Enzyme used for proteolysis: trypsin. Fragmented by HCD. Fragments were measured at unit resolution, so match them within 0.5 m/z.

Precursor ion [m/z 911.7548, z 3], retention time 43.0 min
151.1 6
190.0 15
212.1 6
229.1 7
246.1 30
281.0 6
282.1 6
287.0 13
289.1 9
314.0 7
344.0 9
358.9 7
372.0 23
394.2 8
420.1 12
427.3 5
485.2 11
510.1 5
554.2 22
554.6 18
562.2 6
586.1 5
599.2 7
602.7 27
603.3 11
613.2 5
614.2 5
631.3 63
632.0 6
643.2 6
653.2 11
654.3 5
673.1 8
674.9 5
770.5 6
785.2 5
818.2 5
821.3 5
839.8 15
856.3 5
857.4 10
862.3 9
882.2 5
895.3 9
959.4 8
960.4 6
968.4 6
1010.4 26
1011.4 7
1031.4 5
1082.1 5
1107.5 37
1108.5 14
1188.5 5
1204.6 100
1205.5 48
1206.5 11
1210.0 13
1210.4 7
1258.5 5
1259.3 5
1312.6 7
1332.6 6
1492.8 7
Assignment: (cam)-C(cam)PPC(cam)TPESLAAC(cam)KPPPGAAAGPAGDAR - 0.75; else none of these - 0.25
Observed mass: 2732.243 Da
Peak labels: 190.0 [a1], 229.1 [y2-17], 246.1 [y2], 287.0 [a2], 344.0 [y3-17], 394.2 [b3-18], 554.6 [y13(2+)], 602.7 [y14(2+)], 643.2 [y7], 673.1 [b5], 785.2 [y9], 818.2 [y18(2+)], 839.8 [y26(3+)], 856.3 [y10], 862.3 [b15(2+)], 895.3 [y11-18], 968.4 [b8-18], 1010.4 [y12 or b19(2+)], 1107.5 [y13], 1108.5 [y13 13C], 1204.6 [y14], 1205.5 [y14 13C], 1210.0 [y25(2+)], 1258.5 [y26(2+)], 1332.6 [y15], 1492.8 [y16]